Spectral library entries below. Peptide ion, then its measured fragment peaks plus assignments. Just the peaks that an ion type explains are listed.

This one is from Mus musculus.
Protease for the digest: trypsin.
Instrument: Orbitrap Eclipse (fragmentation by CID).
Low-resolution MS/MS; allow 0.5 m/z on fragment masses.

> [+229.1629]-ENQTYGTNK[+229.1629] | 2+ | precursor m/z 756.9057
[331.30, 5] <a1>
[359.26, 11] <b1>
[376.35, 11] <y1>
[473.30, 12] <b2>
[474.35, 3] <b2 isotope>
[490.37, 11] <y2>
[591.35, 6] <y3>
[601.36, 18] <b3>
[630.49, 3] <y4-H2O>
[648.41, 26] <y4>
[702.39, 15] <b4>
[748.22, 100] <parent-H2O++>
[811.42, 20] <y5>
[837.37, 4] <a5>
[865.42, 18] <b5>
[912.49, 22] <y6>
[922.46, 5] <b6>
[1023.43, 8] <b7>
[1040.55, 10] <y7>
[1137.56, 17] <b8>
[1138.46, 8] <b8 isotope>
[1154.61, 28] <y8>
[1155.60, 12] <y8 isotope>
ID confidence: 0.99

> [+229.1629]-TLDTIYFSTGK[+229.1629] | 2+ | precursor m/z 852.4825
[331.18, 10] <b1>
[376.25, 14] <y1>
[433.29, 9] <y2>
[444.37, 8] <b2>
[534.38, 11] <y3>
[559.36, 95] <b3>
[560.30, 12] <b3 isotope>
[621.41, 27] <y4>
[660.43, 24] <b4>
[745.53, 15] <a5>
[755.56, 14] <b5-H2O>
[768.45, 35] <y5>
[773.65, 53] <b5>
[843.40, 31] <parent-H2O++>
[931.52, 62] <y6>
[936.48, 29] <b6>
[1044.62, 24] <y7>
[1145.69, 100] <y8>
[1170.65, 12] <b8>
[1260.71, 24] <y9>
[1373.84, 19] <y10>
ID confidence: 0.99

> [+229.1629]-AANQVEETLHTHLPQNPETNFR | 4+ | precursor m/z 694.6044
[520.84, 9] <b12+++>
[552.03, 100] <y9++>
[614.32, 24] <b4>
[633.89, 58] <b15+++>
[662.00, 19] <b10++>
[677.15, 42] <y11++>
[712.29, 11] <b11++>
[713.26, 11] <b5>
[763.28, 45] <y6>
[781.10, 44] <b12++>
[796.05, 20] <y13++>
[837.92, 80] <b13++>
[877.30, 14] <y7>
[950.05, 10] <b15++>
[958.69, 9] <y16-H2O++>
ID confidence: 0.99

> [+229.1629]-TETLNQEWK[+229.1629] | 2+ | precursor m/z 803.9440
[331.28, 16] <b1>
[376.32, 45] <y1>
[432.23, 10] <a2>
[460.28, 35] <b2>
[533.27, 8] <a3>
[561.31, 37] <b3>
[562.36, 94] <y2>
[656.38, 9] <b4-H2O>
[674.41, 26] <b4>
[691.41, 37] <y3>
[788.44, 60] <b5>
[789.63, 7] <b5 isotope>
[795.33, 80] <parent-H2O++>
[819.56, 12] <y4>
[888.53, 6] <a6>
[916.41, 37] <b6>
[933.42, 55] <y5>
[934.28, 10] <y5 isotope>
[1045.53, 100] <b7>
[1129.64, 7] <y7-H2O>
[1147.67, 54] <y7>
[1148.73, 8] <y7 isotope>
[1203.65, 11] <a8>
[1231.62, 40] <b8>
[1276.74, 42] <y8>
ID confidence: 0.99